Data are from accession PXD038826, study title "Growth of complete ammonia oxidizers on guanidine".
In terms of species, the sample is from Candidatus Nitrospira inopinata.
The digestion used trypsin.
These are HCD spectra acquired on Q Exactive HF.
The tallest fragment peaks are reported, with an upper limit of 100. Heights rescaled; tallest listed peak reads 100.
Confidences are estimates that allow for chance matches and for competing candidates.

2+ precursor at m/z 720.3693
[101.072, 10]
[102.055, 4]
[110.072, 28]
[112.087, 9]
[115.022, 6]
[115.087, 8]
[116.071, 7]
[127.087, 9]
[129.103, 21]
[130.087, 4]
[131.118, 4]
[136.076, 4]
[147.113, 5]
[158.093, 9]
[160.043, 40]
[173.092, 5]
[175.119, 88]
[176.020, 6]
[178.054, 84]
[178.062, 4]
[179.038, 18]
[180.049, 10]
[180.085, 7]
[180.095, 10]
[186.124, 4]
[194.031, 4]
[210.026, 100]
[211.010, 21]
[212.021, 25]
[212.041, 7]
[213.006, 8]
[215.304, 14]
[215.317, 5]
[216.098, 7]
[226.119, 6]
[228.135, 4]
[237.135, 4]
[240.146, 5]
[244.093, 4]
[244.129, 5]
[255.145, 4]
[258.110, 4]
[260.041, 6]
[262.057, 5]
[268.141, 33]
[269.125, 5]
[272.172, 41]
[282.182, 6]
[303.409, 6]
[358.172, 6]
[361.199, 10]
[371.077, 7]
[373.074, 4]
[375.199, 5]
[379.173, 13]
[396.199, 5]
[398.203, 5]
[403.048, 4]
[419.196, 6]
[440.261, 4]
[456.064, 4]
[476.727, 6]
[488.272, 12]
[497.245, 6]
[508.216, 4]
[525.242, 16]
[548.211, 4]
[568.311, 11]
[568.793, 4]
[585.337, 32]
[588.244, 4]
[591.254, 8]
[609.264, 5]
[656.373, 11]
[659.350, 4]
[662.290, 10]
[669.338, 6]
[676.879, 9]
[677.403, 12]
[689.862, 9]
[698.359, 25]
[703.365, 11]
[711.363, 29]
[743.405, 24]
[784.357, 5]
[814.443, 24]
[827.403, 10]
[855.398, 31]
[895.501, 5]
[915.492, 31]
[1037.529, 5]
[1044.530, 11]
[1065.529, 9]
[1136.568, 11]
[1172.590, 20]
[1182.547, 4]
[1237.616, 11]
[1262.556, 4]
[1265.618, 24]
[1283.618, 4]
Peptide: [-17.0265]-QRQETASAPLAER
Est. probability: 0.99
Other possibilities: none
Mods: cyclisation to pyroglutamate on the N-terminus | Chemical formula: C59H98N20O22 | Share of listed intensity explained: 42% | Bonds covered: 11 of 12 | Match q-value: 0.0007 | Taxon: Candidatus Nitrospira
Peak assignments: 101.072 [imm. Q]; 102.055 [imm. E]; 112.087 [imm. R-NH3]; 158.093 [y1-NH3]; 175.119 [y1]; 240.146 [a2]; 268.141 [b2]; 282.182 [internal APL]; 358.172 [y3-NH3]; 375.199 [y3]; 379.173 [b3-NH3]; 396.199 [b3]; 419.196 [b8-H2O^2+]; 476.727 [b9^2+]; 497.245 [a4]; 508.216 [b4-NH3]; 525.242 [b4]; 568.311 [y5-NH3]; 568.793 [b11^2+]; 585.337 [y5]; 609.264 [b5-NH3]; 656.373 [y6]; 711.363 [precursor-H2O^2+]; 743.405 [y7]; 784.357 [b7]; 814.443 [y8]; 827.403 [a8]; 855.398 [b8]; 915.492 [y9]; 1044.530 [y10]; 1065.529 [b10]; 1136.568 [b11]; 1172.590 [y11]; 1237.616 [a12]; 1265.618 [b12]